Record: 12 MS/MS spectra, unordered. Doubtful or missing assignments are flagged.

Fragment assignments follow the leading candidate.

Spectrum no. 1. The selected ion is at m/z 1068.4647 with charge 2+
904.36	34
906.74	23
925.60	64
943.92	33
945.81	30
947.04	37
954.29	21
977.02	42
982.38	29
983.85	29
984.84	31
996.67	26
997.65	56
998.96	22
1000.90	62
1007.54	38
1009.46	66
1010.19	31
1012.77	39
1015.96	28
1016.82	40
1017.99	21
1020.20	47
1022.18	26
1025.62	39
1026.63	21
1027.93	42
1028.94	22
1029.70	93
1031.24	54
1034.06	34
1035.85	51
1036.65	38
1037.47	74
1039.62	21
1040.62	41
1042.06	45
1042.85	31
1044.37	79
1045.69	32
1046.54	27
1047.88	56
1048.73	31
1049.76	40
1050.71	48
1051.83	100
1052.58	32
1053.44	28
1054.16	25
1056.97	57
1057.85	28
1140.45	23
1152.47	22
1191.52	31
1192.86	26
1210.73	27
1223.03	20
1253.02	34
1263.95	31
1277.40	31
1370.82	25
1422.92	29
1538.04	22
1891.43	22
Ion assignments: 925.60 y16^2, 1015.96 y18-18^2
Assignment: SAQELDADLENYHAEAMQT (confidence 0.60)

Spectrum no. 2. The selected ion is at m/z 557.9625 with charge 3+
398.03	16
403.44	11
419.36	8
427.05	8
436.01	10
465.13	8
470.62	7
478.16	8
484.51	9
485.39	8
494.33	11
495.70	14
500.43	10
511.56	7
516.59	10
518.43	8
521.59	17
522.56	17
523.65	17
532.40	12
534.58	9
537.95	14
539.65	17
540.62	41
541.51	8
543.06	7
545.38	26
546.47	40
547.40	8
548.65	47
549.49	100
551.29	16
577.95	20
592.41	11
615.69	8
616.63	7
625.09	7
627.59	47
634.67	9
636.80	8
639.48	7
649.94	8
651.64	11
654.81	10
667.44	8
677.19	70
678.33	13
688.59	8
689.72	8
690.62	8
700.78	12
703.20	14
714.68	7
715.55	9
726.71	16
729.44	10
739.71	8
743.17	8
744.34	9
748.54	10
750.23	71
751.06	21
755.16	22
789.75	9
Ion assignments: 577.95 y10^2, 627.59 y11^2, 677.19 y12^2, 755.16 y14^2, 419.36 b4, 518.43 b5, 495.70 b9^2, 546.47 b10^2
Assignment: YGVVVLDEDTGLVHR (confidence 0.90)
PTMs: none
Elemental formula: C74H118N20O24
Mass error: +1.7 ppm
Cleavages seen: 6 of 14
Residues whose order the peaks leave open: G2-V3, L6-D9, G11-R15

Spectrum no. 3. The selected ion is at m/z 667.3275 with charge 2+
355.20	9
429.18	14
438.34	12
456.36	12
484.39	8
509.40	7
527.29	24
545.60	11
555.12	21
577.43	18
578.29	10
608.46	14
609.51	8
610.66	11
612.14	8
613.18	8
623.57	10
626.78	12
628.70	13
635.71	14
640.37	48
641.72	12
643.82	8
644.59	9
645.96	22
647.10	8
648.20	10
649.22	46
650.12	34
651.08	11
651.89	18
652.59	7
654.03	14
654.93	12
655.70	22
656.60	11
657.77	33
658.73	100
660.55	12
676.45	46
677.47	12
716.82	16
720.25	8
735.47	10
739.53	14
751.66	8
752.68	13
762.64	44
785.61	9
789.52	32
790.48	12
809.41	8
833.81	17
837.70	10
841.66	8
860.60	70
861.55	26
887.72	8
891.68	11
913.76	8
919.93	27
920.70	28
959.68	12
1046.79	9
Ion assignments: 577.43 y5, 676.45 y6, 789.52 y7, 860.60 y8, 959.68 y9, 1046.79 y10, 456.36 b5-18, 527.29 b6-18, 640.37 b7-18, 739.53 b8-18, 658.73 prec-18^2, 677.47 y6+i, 790.48 y7+i, 861.55 y8+i
Assignment: ESASVAIVEDGEK (confidence 0.99)
PTMs: none
Elemental formula: C55H92N14O24
Mass error: -0.3 ppm
Cleavages seen: 6 of 12
Residues whose order the peaks leave open: E1-A3, E9-K13

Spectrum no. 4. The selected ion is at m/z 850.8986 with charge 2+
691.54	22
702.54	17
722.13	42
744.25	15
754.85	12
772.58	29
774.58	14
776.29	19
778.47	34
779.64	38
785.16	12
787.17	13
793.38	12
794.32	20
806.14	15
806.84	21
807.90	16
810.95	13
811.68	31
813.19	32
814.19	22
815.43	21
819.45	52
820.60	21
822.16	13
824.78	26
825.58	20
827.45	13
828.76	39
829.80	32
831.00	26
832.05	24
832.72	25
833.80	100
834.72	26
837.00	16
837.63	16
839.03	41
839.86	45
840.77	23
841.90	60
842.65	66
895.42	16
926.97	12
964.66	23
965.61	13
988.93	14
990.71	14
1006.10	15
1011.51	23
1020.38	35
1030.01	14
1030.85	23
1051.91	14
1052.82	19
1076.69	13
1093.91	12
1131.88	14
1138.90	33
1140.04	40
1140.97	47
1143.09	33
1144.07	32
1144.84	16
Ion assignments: 691.54 y6, 778.47 y7, 964.66 y8, 841.90 prec-18^2, 965.61 y8+i
Assignment: QGVDYSSWSTTNTVR (confidence 0.90)
PTMs: none
Elemental formula: C72H109N21O27
Mass error: +1.5 ppm
Cleavages seen: 3 of 14
Residues whose order the peaks leave open: Q1-S7, T10-R15

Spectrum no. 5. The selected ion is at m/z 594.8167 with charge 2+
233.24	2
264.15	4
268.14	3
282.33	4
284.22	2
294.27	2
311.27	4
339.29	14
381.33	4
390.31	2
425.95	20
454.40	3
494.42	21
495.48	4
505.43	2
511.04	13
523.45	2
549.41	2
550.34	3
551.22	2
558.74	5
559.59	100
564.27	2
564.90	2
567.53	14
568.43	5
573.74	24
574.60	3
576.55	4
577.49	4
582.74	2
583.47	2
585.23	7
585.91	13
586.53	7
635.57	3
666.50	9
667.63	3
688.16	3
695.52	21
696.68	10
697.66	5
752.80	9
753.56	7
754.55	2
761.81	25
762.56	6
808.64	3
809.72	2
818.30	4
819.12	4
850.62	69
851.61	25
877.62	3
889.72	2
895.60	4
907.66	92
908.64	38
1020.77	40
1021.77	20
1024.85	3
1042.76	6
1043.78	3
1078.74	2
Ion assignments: 294.27 y2, 381.33 y3, 494.42 y4, 666.50 y6, 850.62 y8, 425.95 y8^2, 907.66 y9, 454.40 y9^2, 1020.77 y10, 511.04 y10^2, 559.59 y11^2, 282.33 b3, 339.29 b4, 523.45 b6, 695.52 b8, 808.64 b9, 895.60 b10, 1042.76 b11, 505.43 b6-18, 877.62 b10-18, 585.91 prec-18^2, 667.63 y6+i, 696.68 b8+i, 851.61 y8+i, 908.64 y9+i, 1021.77 y10+i, 1043.78 b11+i
Assignment: APLGPSGDLSFK (confidence 0.99)
PTMs: none
Elemental formula: C54H85N13O17
Mass error: +0.2 ppm
Cleavages seen: 9 of 11
Residues whose order the peaks leave open: P5-S6, G7-D8

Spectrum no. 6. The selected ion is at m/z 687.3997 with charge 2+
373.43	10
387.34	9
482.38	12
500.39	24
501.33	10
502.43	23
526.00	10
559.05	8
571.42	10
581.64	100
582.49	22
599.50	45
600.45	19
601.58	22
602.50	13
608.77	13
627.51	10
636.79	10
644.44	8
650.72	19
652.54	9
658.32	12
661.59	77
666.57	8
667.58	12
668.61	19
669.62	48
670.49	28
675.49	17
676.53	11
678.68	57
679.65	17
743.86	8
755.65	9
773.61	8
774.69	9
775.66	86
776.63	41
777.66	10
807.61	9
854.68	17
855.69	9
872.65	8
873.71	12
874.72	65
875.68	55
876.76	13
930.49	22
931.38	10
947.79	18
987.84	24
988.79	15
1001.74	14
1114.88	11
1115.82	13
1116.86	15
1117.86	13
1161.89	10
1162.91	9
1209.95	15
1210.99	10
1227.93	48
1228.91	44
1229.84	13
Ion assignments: 373.43 y3, 502.43 y4, 601.58 y5, 775.66 y7, 874.72 y8, 987.84 y9, 1116.86 y10, 559.05 y10^2, 608.77 y11^2, 387.34 b4, 500.39 b5, 599.50 b6, 773.61 b8, 872.65 b9, 1001.74 b10, 1114.88 b11, 1227.93 b12, 482.38 b5-18, 668.61 b7-18, 755.65 b8-18, 854.68 b9-18, 678.68 prec-18^2, 501.33 b5+i, 600.45 b6+i, 776.63 y7+i, 855.69 b9-18+i, 988.79 y9+i, 1117.86 y10+i, 1228.91 b12+i
Assignment: GTVEIVSSVELIK (confidence 0.99)
PTMs: none
Elemental formula: C61H108N14O21
Mass error: +2.5 ppm
Cleavages seen: 10 of 12
Residues whose order the peaks leave open: G1-T2

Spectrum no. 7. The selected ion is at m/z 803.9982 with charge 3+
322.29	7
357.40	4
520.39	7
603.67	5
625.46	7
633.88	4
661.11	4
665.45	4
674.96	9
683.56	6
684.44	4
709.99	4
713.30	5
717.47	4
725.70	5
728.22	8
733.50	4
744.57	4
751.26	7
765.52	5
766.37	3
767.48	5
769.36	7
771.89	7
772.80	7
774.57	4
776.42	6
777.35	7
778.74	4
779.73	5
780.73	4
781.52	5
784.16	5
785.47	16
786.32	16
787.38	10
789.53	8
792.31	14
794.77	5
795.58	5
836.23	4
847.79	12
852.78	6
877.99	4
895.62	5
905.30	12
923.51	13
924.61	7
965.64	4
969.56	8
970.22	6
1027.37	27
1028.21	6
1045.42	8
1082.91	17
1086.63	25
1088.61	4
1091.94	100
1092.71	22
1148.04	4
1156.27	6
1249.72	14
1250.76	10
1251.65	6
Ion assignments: 322.29 y2, 847.79 y14^2, 905.30 y15^2, 969.56 y16^2, 1027.37 y17^2, 1091.94 y18^2, 1082.91 y18-17^2 or y18-18^2
Assignment: VEEDEDDEEDRPTETSPDFR (confidence 0.99)
PTMs: none
Elemental formula: C97H144N26O46
Mass error: -0.0 ppm
Cleavages seen: 6 of 19
Residues whose order the peaks leave open: V1-E2, D7-D18, F19-R20

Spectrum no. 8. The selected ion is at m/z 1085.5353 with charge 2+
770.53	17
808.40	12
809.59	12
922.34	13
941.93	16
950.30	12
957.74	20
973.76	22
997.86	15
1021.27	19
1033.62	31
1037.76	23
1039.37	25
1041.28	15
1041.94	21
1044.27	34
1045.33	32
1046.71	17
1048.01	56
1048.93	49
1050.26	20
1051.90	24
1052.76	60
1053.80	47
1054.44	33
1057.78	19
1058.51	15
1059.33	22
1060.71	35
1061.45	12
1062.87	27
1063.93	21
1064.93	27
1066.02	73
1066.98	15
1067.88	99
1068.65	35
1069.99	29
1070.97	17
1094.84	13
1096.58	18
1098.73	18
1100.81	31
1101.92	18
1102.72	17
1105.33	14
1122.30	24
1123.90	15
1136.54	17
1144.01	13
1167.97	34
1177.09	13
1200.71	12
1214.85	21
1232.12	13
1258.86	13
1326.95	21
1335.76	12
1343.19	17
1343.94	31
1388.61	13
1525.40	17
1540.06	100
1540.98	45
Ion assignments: 973.76 y9, 1214.85 y11, 1343.94 y12, 1540.06 y14, 957.74 y18^2, 1540.98 y14+i
Assignment: QQESGTPVELQQQESGTPVK (confidence 0.90)
PTMs: none
Elemental formula: C90H148N26O36
Mass error: +0.5 ppm
Cleavages seen: 5 of 19
Residues whose order the peaks leave open: E3-T6, P7-V8, L10-Q11, Q12-K20

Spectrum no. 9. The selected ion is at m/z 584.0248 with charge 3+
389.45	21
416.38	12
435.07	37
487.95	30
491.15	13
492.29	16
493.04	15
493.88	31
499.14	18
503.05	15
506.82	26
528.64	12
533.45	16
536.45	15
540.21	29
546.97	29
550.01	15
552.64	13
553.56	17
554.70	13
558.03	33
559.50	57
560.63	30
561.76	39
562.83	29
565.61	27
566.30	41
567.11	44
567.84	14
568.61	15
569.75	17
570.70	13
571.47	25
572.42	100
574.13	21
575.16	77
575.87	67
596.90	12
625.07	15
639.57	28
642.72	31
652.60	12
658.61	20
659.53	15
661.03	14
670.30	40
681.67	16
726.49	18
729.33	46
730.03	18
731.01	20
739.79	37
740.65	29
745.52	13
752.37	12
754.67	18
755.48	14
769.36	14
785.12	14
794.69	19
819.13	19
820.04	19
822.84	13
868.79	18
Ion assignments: 389.45 y3, 559.50 y5, 658.61 y6, 868.79 y8, 435.07 y8^2, 499.14 y9^2, 670.30 y12^2, 819.13 y15^2, 639.57 b6, 546.97 b10^2, 625.07 b12^2, 681.67 b13^2, 754.67 b7 or y7-17
Assignment: LGLQQVDKPLVGIITR (confidence 0.99)
PTMs: none
Elemental formula: C79H140N22O22
Mass error: +0.8 ppm
Cleavages seen: 9 of 15
Residues whose order the peaks leave open: G2-Q4, Q5-V6, P9-L10, I14-R16

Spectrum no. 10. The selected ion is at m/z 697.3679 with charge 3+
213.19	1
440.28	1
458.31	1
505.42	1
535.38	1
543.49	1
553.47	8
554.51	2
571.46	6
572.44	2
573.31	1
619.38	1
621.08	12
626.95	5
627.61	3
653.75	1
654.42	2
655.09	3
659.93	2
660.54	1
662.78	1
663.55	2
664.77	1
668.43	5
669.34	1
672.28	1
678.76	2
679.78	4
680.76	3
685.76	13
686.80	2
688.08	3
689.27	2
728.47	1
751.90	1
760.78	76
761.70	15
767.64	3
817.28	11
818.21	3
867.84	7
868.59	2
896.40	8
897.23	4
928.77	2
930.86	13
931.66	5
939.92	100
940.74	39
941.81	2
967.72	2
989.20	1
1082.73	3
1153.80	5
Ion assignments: 760.78 y15^2, 817.28 y16^2, 867.84 y17^2, 939.92 y19^2, 626.95 y19^3, 659.93 y20^3, 571.46 b6, 668.43 b7, 553.47 b6-18, 621.08 y19-18^3 or y19-17^3, 930.86 y19-18^2 or y19-17^2, 554.51 b6-18+i, 572.44 b6+i, 669.34 b7+i
Assignment: LVSGTIPDAGTIHAHGSETVK (confidence 0.90)
PTMs: none
Elemental formula: C90H148N26O31
Mass error: +0.7 ppm
Cleavages seen: 6 of 20
Residues whose order the peaks leave open: S3-G4, D8-K21

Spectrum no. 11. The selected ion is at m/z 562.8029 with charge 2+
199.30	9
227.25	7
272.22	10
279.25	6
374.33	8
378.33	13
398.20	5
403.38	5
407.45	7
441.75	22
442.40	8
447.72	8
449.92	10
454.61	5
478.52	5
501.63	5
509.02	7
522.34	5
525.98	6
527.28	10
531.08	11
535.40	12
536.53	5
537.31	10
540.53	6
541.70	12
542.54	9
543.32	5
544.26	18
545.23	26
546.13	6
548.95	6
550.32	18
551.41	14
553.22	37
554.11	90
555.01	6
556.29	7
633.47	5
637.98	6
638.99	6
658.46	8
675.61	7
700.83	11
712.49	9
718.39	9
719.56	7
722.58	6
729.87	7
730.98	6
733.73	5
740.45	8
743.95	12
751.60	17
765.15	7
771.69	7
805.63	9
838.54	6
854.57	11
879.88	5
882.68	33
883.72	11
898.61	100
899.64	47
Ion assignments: 407.45 y3, 478.52 y4, 535.40 y5, 751.60 y7, 898.61 y8, 449.92 y8^2, 227.25 b2, 374.33 b3, 718.39 b7, 199.30 a2, 554.11 prec-18^2, 536.53 y5+i, 899.64 y8+i
Assignment: LIFSEGAPYK (confidence 0.95)
PTMs: none
Elemental formula: C54H81N11O15
Mass error: -0.1 ppm
Cleavages seen: 5 of 9
Residues whose order the peaks leave open: S4-E5, P8-K10

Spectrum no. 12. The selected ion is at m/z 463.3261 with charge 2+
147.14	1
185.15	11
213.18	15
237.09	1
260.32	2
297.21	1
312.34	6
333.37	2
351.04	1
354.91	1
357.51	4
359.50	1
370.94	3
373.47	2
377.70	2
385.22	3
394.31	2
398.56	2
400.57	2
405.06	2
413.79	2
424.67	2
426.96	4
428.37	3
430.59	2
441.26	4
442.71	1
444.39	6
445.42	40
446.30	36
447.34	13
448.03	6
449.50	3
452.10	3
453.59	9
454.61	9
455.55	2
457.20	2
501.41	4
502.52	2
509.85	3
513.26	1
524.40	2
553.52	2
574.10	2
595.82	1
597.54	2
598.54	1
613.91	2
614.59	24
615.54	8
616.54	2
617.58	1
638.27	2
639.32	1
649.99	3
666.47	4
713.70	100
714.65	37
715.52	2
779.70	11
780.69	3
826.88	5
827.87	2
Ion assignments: 260.32 y2, 373.47 y3, 501.41 y4, 614.59 y5, 713.70 y6, 357.51 y6^2, 826.88 y7, 213.18 b2, 312.34 b3, 553.52 b5, 666.47 b6, 779.70 b7, 185.15 a2, 615.54 y5+i, 714.65 y6+i, 780.69 b7+i, 827.87 y7+i
Assignment: VLVLQLLK (confidence 0.99)
PTMs: none
Elemental formula: C45H84N10O10
Mass error: +0.5 ppm
Cleavages seen: 7 of 7
Residues whose order the peaks leave open: none

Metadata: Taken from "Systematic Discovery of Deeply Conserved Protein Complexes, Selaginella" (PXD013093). Origin (species): Selaginella moellendorffii. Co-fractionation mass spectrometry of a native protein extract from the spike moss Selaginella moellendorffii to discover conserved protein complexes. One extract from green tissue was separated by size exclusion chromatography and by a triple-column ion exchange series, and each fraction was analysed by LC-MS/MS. Native extract in Tris/NaCl/NP40 buffer; SEC or triple-column ion exchange (PolyWax, PolyWax, PolyCAT) HPLC fractionation; SP3 or ultrafiltration buffer exchange, reduction/alkylation, trypsin digest, C18 desalting; 75 min data-dependent LC-MS/MS on Orbitrap Fusion/Lumos. The proteins were cleaved with trypsin. Source instrument: Orbitrap Fusion Lumos. Fragment masses are of low resolution, good to about 0.5 m/z.